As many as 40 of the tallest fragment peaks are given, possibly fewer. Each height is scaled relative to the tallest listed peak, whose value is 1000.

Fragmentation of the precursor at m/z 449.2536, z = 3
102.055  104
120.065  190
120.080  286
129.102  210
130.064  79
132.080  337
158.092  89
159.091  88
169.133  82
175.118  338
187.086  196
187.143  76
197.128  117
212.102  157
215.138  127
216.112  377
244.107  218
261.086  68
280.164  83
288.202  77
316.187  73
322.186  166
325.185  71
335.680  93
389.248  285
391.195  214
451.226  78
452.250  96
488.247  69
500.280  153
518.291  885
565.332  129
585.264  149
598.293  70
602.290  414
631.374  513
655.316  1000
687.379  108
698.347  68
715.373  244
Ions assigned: immonium E (102.055), immonium F (120.080), y(1)-NH3 (158.092), y(1) (175.118), internal TL-CO (187.143), internal TL-H2O (197.128), internal PN (212.102), internal TL (215.138), y(2) (288.202), y(5)²⁺ (316.187), internal PNI (325.185), y(3) (389.248), b(3) (391.195), b(4) (488.247), y(4)-H2O (500.280), y(4) (518.291), b(5)-NH3 (585.264), b(5) (602.290), y(5) (631.374), a(6) (687.379), b(6)-NH3 (698.347), b(6) (715.373)
Match: KDFPNILETLR (99%)
From protein: Creatine kinase B-type-like (LOC116304313, A0A6P8IUQ8)

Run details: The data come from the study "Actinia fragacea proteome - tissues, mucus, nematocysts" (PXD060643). Source organism: Actinia fragacea. The sample: extract: SDT buffer protein extract, trypsin digest. The digesting enzyme was trypsin. Peptides were fragmented with HCD and the spectra were recorded on Q Exactive HF.